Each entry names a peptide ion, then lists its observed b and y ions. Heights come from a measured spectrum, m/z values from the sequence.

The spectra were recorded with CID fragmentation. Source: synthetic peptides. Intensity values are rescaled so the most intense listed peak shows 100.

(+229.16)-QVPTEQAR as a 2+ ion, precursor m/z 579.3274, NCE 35
175.119 / 13 = y1, 246.156 / 5 = y2, 358.229 / 56 = b1, 374.215 / 33 = y3, 457.297 / 99 = b2, 503.257 / 6 = y4, 554.350 / 10 = b3, 604.305 / 3 = y5, 655.398 / 11 = b4, 701.358 / 100 = y6
784.440 / 34 = b5, 800.426 / 52 = y7, 912.499 / 20 = b6, 983.536 / 32 = b7

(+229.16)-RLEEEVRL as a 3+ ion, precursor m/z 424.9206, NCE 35
314.703 / 2 = b3 2+, 379.224 / 2 = b4 2+, 386.271 / 2 = b1, 387.271 / 100 = y3, 443.745 / 9 = b5 2+, 444.245 / 4 = y7 2+, 493.279 / 2 = b6 2+, 516.314 / 2 = y4, 645.357 / 1 = y5

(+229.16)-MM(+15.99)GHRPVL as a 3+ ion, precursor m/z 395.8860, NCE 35
132.102 / 14 = y1, 311.195 / 14 = y5 2+, 328.223 / 14 = y3, 339.706 / 5 = y6 2+, 361.211 / 9 = b1, 429.717 / 41 = b5 2+, 478.244 / 9 = b6 2+, 484.324 / 32 = y4, 527.778 / 100 = b7 2+, 565.268 / 5 = b3
621.383 / 5 = y5, 678.405 / 5 = y6

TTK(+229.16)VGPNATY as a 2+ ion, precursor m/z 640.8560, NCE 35
283.129 / 9 = y2, 354.166 / 1 = y3, 407.255 / 1 = b6 2+, 464.277 / 4 = b7 2+, 468.209 / 4 = y4, 499.795 / 24 = b8 2+, 539.808 / 16 = y8 2+, 550.319 / 100 = b9 2+, 560.361 / 31 = b3, 565.262 / 22 = y5
590.332 / 2 = y9 2+, 622.283 / 39 = y6, 659.429 / 47 = b4, 716.450 / 26 = b5, 721.352 / 22 = y7, 927.546 / 5 = b7, 998.583 / 11 = b8, 1078.609 / 1 = y8

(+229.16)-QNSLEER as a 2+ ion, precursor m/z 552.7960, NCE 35
175.119 / 14 = y1, 304.162 / 65 = y2, 358.229 / 7 = b1, 433.204 / 2 = y3, 472.272 / 7 = b2, 546.288 / 2 = y4, 559.304 / 8 = b3, 633.320 / 5 = y5, 672.388 / 21 = b4, 747.363 / 9 = y6
801.430 / 100 = b5, 930.473 / 28 = b6